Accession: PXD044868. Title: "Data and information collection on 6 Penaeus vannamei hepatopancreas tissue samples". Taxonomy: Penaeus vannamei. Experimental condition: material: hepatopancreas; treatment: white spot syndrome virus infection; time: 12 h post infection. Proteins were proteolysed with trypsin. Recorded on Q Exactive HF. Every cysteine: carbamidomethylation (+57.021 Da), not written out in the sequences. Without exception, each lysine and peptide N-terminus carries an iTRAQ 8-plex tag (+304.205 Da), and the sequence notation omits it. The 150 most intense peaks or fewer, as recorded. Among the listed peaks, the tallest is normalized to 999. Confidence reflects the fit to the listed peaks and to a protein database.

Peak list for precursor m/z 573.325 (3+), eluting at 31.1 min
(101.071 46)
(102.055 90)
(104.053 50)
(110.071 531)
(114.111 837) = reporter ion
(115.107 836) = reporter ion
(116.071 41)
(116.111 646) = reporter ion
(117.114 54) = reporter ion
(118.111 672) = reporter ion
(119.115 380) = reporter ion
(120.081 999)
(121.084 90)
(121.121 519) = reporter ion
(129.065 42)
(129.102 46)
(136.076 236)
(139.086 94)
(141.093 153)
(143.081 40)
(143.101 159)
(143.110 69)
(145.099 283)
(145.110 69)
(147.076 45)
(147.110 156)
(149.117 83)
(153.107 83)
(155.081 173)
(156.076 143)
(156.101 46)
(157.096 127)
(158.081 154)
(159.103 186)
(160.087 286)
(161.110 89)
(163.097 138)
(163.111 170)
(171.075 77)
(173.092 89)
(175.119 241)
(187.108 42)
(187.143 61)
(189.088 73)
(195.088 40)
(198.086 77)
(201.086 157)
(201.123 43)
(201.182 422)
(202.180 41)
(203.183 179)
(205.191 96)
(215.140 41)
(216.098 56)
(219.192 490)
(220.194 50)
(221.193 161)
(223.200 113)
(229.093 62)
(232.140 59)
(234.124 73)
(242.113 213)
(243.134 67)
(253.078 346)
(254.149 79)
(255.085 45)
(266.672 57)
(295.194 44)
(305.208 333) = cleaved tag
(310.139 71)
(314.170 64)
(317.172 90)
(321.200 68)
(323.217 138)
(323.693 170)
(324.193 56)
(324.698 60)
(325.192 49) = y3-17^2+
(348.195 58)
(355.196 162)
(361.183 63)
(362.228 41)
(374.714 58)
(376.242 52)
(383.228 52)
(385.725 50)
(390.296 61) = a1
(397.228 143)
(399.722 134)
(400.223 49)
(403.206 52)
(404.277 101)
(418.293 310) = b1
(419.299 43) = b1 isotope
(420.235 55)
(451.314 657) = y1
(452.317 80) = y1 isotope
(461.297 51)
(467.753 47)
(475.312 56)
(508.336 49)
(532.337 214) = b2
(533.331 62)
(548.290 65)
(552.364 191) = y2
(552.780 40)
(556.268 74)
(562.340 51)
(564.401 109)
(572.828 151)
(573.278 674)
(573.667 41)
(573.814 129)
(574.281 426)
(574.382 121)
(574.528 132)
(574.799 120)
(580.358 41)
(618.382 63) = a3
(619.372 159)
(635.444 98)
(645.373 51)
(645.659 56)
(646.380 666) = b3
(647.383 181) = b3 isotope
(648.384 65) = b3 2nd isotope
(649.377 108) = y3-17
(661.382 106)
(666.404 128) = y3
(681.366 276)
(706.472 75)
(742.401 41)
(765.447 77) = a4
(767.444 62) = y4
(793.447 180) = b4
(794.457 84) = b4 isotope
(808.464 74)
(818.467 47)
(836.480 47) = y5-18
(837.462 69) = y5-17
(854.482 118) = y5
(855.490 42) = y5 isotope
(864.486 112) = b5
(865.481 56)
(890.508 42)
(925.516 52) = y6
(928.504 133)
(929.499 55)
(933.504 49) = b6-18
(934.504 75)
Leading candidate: INNFASTNTK, 99%
Modified residues: only the fixed ones
Monoisotopic mass: 1716.9620 Da
Matched intensity: 36%
Precursor neutral mass: 1716.953 Da
Order taken from the database: none